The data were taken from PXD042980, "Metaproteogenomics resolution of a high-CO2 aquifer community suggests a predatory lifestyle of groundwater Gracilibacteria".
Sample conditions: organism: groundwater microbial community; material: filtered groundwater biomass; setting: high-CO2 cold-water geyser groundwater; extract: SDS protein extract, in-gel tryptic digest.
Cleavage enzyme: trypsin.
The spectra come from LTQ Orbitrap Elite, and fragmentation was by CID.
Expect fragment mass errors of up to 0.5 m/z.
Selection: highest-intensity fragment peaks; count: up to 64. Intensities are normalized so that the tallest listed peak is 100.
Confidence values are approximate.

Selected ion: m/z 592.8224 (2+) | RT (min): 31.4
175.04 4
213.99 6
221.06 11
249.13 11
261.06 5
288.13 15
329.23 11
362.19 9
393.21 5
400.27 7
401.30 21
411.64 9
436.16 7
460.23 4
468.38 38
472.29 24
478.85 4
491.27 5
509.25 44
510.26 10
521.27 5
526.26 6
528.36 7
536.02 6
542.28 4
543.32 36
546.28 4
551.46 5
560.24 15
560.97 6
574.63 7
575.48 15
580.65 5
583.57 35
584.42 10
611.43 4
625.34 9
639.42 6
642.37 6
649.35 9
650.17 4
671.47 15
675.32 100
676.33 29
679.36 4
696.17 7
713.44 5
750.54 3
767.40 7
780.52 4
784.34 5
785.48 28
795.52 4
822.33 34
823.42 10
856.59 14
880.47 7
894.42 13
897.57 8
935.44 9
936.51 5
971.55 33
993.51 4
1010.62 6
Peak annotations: 175.04 is y1 | 288.13 is y2 | 401.30 is y3 | 472.29 is y4 | 543.32 is y5 | 671.47 is y6 | 785.48 is y7 | 856.59 is y8 | 971.55 is y9 | 213.99 is b2 | 329.23 is b3 | 400.27 is b4 | 642.37 is b6 | 713.44 is b7 | 784.34 is b8 | 897.57 is b9 | 1010.62 is b10 | 526.26 is y5-NH3 | 625.34 is b6-NH3 | 696.17 is b7-NH3 | 880.47 is b9-NH3 | 993.51 is b10-NH3 | 583.57 is prec-H2O²⁺
ID: VNDANQAAILR, 99%
Modifications: none; Explained intensity: 39%; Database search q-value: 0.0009; Order not shown by the fragments: V1-N2